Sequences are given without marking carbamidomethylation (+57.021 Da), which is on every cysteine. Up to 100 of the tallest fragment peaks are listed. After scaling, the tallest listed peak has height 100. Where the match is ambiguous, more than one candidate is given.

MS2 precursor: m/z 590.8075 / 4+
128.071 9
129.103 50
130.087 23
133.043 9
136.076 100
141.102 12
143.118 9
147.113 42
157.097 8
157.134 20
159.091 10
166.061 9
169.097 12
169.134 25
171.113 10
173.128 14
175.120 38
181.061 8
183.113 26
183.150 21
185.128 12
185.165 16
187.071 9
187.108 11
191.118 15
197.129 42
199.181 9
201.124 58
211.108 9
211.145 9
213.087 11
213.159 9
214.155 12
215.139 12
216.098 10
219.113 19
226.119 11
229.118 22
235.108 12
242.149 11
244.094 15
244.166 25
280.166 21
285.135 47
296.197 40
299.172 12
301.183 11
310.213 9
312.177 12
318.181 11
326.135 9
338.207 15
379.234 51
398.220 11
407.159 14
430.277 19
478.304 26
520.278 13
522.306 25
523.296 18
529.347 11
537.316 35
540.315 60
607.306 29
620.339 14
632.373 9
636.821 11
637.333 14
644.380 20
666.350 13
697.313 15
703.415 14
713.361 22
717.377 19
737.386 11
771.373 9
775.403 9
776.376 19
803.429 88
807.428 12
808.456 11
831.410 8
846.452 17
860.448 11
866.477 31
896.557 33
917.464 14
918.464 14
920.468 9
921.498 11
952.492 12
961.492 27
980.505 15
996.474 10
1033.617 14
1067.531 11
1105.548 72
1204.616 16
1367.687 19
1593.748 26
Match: QILANPIQDYVSTNPVSHAHR [99%]
PTMs: none; Precursor mass error: -1.0 ppm; Matched intensity: 32%; Cleavages seen: 11 of 20; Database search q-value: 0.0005; Neutral mass: 2359.201 Da; Order not shown by the fragments: Q1-I2, L3-N5, P6-D9, S12-T13, P15-V16, H18-A19
Annotated peaks:
175.120 y1
312.177 y2
520.278 y4
607.306 y5
803.429 y7
917.464 y8
1105.548 y10
1204.616 y11
1367.687 y12
242.149 b2
540.315 b5
1593.748 y14-NH3
338.207 b3-NH3
522.306 b5-H2O
523.296 b5-NH3
620.339 b6-NH3
980.505 b18-H2O^2
214.155 a2
299.172 internal LAN
407.159 internal QDY
136.076 imm(Y)
918.464 y8 13C

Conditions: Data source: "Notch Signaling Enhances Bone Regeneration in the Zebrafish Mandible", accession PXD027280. The sample was sourced from Danio rerio. Sample conditions: material: regenerating mandible tissue. Protease used: trypsin. Instrument | Q Exactive HF. Multiply charged fragments may be listed at their singly charged m/z, since the data were charge-deconvoluted.